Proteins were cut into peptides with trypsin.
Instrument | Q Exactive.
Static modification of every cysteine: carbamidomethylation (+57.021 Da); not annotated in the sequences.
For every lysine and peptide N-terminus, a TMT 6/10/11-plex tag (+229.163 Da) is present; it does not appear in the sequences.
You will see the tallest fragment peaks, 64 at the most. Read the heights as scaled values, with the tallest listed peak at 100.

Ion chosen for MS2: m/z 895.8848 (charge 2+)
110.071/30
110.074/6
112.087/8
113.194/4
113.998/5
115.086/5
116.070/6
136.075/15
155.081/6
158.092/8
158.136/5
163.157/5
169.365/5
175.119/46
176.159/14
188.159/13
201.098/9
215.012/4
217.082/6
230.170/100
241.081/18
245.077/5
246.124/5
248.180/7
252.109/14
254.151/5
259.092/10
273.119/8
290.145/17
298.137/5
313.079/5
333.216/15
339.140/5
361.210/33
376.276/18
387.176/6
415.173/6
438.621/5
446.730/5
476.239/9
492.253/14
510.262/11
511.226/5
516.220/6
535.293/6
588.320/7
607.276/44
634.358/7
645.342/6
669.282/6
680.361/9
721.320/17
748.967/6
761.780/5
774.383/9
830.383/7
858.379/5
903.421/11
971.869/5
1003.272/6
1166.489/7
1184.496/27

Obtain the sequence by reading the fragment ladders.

The precursor's neutral mass is 1789.755 Da, given m/z 895.8848 and charge 2+.

y fragments, read from the C-terminus, starting with one water and one proton (19.018):
y1 175.119: +156.101 = R
y2 290.145: +115.026 = perhaps D
y ion 669.282: +379.137 = an unassigned stretch
y ion 1184.496: +515.214 = an unassigned stretch
Last y ion to MH+: 606.27 = an unassigned stretch

The b ions, taken from the N-terminus, build up from a proton (1.007):
b1 361.210: +360.203 = M with the terminal +229.16
b2 492.253: +131.043 = M
b3 607.276: +115.023 = perhaps D
b ion 721.320: +114.044 = perhaps N, or G + G
b ion 858.379: +137.059 = H

Between the cleavages of b 858.379 and y 669.282, by the precursor mass: 264.11 = possibly T + Y

Result: MM[115.023][114.044]H[264.11][379.137][115.026]R, incomplete where a mass is shown.

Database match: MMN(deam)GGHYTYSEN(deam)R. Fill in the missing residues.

The gap of 115.023 is N(deam), calculated 115.027.
The gap of 114.044 is GG, calculated 114.043.
The gap of 264.11 is YT, calculated 264.111.
The gap of 379.137 is YSE, calculated 379.138.
The gap of 115.026 is N(deam), calculated 115.027.
Its calculated mass is 1789.760 Da, and the precursor gives 1789.755.

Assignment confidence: confident, 99%
What each peak is: 110.07 [immonium H], 112.09 [immonium R-NH3], 136.08 [immonium Y], 158.09 [y1-NH3+], 175.12 [y1+], 217.08 [SE internal], 230.17 [intact tag], 245.08 [EN(deam) internal], 252.11 [GGH internal], 273.12 [y2-NH3+], 290.15 [y2+], 333.22 [a1+], 361.21 [b1+], 415.17 [GGHY internal], 492.25 [b2+], 511.23 [b7++], 607.28 [b3+], 669.28 [y5+], 721.32 [b5+], 830.38 [a6+], 858.38 [b6+], 1166.49 [y10-H2O+], 1184.50 [y10+]